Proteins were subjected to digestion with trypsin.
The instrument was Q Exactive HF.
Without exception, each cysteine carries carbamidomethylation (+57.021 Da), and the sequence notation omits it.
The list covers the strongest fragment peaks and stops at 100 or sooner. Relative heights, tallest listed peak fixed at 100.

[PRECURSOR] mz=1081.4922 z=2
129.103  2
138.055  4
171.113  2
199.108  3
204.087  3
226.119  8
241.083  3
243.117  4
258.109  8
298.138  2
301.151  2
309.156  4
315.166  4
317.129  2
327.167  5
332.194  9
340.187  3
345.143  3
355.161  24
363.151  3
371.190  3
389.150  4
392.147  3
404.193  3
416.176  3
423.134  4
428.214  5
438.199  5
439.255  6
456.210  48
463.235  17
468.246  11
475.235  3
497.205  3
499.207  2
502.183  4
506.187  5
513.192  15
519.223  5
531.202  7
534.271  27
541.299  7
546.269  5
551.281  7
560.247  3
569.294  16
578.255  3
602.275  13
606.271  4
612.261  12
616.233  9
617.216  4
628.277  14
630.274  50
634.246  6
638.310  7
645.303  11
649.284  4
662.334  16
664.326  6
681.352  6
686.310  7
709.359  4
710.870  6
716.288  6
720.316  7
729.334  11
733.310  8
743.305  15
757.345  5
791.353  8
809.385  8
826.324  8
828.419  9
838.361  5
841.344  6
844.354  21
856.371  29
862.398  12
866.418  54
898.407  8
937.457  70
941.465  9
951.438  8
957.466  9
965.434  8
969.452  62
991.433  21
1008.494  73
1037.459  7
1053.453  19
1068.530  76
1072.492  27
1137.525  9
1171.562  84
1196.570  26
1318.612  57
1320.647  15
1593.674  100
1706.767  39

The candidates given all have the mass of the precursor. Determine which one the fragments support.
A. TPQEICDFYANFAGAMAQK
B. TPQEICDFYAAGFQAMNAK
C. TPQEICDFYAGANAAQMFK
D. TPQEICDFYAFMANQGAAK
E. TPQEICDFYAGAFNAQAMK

B = TPQEICDFYAAGFQAMNAK. Matched b and y ions: 13 for A, 18 for B, 14 for C, 13 for D and 15 for E.

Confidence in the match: near certain
Ion assignments:
- y1-H2O, 129.103
- a2, 171.113
- b2, 199.108
- PQ internal, 226.119
- QE internal, 258.109
- b3-H2O, 309.156
- y3-NH3, 315.166
- AMN internal, 317.129
- b3, 327.167
- y3, 332.194
- PQE internal, 355.161
- QEI internal, 371.190
- ICD internal, 389.150
- AGFQ internal, 404.193
- CDF internal, 423.134
- a4, 428.214
- b4-H2O, 438.199
- b4, 456.210
- y4, 463.235
- PQEI internal, 468.246
- DFYA internal, 497.205
- y5, 534.271
- a5, 541.299
- b5-H2O, 551.281
- b5, 569.294
- PQEIC internal, 628.277
- y6-NH3, 645.303
- y6, 662.334
- b6, 729.334
- PQEICD internal, 743.305
- b7, 844.354
- y8, 866.418
- y9, 937.457
- b8, 991.433
- y10, 1008.494
- p-H2O++, 1072.492
- y11, 1171.562
- y12, 1318.612
- y14, 1593.674
- y15, 1706.767
Probably co-isolated: KGDDDVPELVQNFEDVSEQ (2+), giving b3 301.151, y3 363.151, b4 416.176, b5 531.202, b6 630.274, b8 856.371, b9 969.452, b10 1068.530